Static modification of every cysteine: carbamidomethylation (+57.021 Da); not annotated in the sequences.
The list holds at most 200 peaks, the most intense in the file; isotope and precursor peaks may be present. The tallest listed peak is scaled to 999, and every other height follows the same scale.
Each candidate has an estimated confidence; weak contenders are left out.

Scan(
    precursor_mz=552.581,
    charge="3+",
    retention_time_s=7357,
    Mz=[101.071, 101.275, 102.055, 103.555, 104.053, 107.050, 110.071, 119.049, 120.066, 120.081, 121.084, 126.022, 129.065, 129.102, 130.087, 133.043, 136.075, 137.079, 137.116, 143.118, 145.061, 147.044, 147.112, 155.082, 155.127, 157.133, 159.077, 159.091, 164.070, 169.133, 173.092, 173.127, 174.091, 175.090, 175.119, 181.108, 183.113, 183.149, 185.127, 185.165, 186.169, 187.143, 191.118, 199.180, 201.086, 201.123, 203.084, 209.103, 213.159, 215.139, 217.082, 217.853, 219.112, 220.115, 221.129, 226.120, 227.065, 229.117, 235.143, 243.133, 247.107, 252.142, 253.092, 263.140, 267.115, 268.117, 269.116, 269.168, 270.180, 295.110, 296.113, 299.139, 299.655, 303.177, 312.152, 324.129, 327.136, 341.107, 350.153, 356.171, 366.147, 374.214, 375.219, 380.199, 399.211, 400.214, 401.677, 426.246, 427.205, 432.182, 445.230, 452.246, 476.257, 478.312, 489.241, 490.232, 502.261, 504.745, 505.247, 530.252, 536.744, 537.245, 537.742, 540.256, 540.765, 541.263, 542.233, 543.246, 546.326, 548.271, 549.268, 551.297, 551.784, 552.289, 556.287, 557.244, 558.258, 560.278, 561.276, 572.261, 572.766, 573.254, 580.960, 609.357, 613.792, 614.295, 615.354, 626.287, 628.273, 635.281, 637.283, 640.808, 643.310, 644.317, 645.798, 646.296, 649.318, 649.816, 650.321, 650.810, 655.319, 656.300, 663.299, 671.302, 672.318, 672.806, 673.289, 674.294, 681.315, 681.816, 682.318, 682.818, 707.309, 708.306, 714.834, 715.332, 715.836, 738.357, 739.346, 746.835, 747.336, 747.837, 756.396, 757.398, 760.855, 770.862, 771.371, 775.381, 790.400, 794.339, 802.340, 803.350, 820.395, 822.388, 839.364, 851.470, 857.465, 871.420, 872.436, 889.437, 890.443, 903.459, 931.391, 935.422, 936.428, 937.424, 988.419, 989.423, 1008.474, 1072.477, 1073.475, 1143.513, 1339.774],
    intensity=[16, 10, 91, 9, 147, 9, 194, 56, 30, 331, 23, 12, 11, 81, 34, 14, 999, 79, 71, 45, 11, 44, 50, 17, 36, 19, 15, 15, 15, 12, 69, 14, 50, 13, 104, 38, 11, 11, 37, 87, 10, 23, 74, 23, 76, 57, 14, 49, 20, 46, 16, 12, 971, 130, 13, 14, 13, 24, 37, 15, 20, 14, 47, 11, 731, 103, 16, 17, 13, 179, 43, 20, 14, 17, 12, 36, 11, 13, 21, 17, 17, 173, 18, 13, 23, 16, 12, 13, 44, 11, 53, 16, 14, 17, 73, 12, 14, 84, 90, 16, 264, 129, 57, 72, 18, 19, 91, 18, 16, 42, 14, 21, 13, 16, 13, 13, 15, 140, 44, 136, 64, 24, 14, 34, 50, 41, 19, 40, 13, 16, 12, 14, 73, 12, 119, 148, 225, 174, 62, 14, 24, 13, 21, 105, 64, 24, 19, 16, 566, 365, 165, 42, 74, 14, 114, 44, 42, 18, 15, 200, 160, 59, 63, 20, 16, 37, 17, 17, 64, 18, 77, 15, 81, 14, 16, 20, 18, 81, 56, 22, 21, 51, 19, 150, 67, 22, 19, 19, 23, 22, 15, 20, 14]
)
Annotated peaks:
imm Y 136.075
internal AF 219.112
a2 267.115
y12 2+ 681.315
y12 2+ 13C 681.816
imm F 120.081
y9 2+ 536.744
y12-CH4SO 2+ 649.318
y13 2+ 746.835
imm H 110.071
b2 295.110
y12-CH4SO 2+ 13C 649.816
y3 374.214
y12 2+ 13C2 682.318
y13 2+ 13C 747.336
y8 935.422
y11 2+ 13C 646.296
imm M 104.053
y5 560.278
y10 2+ 572.261
internal AF 13C 220.115
y9 2+ 13C 537.245
y11 2+ 645.798
y13-CH4SO 2+ 714.834
y1 175.119
a2 13C 268.117
y9-CH4SO 2+ 13C 505.247
y9-CH4SO 2+ 504.745
y7 820.395
y8-CH4SO 871.420
imm Y 13C 137.079
y6 707.309
internal AF-CO 191.118
y6-CH4SO 643.310
y4 489.241
y8 13C 936.428
y10 2+ 13C 572.766
y7-CH4SO 756.396
y12-CH4SO 2+ 13C2 650.321
y13 2+ 13C2 747.837
internal DL-CO 201.123
y9 2+ 13C2 537.742
internal AH 209.103
internal HD 253.092
internal AFAH 427.205
y13-CH4SO 2+ 13C 715.332
y5 13C 561.276
b2 13C 296.113
y12 2+ 13C3 682.818
y13-CH4SO 2+ 13C2 715.836
internal AH-CO 181.108
internal AHD 324.129
internal DL 229.117
y12-NH3 2+ 672.806
imm F 13C 121.084
y8 13C2 937.424
y9 1072.477
internal MAF 350.153
y10 1143.513
y7-CH4SO 13C 757.398
y3 13C 375.219
y5-NH3 543.246
b3 366.147
internal FAH 356.171
y2 303.177
imm Q 101.071
y9 13C 1073.475
internal MA 203.084
y6 13C 708.306
internal MA-CO 175.090
y6-CH4SO 13C 644.317
y11-NH3 2+ 637.283
Assignment: YMAFAHDLM[+15.9949]ADAQR
Est. probability: 0.99
Modifications: oxidation on M9; Intensity explained: 74%; Bond coverage: 13 of 13; Protein: Arylsulfatase A (ARSA, P15289); Stretches of unproven order: none

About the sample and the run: Sample source (organism): Homo sapiens. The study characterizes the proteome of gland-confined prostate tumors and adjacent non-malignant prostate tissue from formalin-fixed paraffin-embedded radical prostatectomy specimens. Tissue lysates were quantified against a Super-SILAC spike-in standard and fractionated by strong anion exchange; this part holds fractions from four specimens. Conditions of this sample: material: prostate tissue (FFPE); method: Super-SILAC spike-in, Q Exactive; extract: whole cell protein extract, FASP, SAX fractionated. Protein digestion was performed with trypsin. MS/MS fragmentation: HCD.